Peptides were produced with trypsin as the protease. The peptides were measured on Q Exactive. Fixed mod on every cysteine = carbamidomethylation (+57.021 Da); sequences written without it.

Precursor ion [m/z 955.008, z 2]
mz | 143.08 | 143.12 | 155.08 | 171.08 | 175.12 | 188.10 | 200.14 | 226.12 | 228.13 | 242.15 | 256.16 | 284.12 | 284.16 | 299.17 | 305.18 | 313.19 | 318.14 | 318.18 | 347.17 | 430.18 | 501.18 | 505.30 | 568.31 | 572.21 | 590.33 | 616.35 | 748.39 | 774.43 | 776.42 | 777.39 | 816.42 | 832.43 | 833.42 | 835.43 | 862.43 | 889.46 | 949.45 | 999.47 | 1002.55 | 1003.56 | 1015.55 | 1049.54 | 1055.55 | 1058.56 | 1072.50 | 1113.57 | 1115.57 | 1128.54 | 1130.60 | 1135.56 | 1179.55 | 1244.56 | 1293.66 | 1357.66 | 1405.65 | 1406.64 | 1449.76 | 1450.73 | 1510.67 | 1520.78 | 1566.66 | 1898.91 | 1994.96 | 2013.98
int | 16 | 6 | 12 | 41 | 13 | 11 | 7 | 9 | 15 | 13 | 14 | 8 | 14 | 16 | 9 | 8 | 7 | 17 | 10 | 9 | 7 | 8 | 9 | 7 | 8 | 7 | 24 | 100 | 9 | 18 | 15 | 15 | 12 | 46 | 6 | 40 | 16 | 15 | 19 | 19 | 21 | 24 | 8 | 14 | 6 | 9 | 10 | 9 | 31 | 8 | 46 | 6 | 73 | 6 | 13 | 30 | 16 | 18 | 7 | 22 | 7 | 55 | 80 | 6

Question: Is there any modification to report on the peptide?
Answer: Yes. Modification list: formylation on K6.

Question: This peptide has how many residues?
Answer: A total of 18 residues.

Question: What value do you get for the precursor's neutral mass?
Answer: 1908.001 Da [(m/z − 1.00728) × 2].

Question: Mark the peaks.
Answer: y3 = 305.18, y5 = 505.30, y8 = 774.43, y9 = 889.46, y10 = 1002.55, y11 = 1130.60, y12 = 1293.66, y13 = 1449.76, y14 = 1520.78, b3 = 318.18, b6 = 616.35, b10 = 1135.56, y2-H2O = 200.14, y11-NH3 = 1113.57, int GIA = 242.15, int IAA = 256.16, int AAK[Formyl] = 299.17, int GIAA = 313.19

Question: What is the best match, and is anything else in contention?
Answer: FGIAAK[Formyl]YQLDPTASISAK [90%]

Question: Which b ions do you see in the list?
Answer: b3, b6 and b10.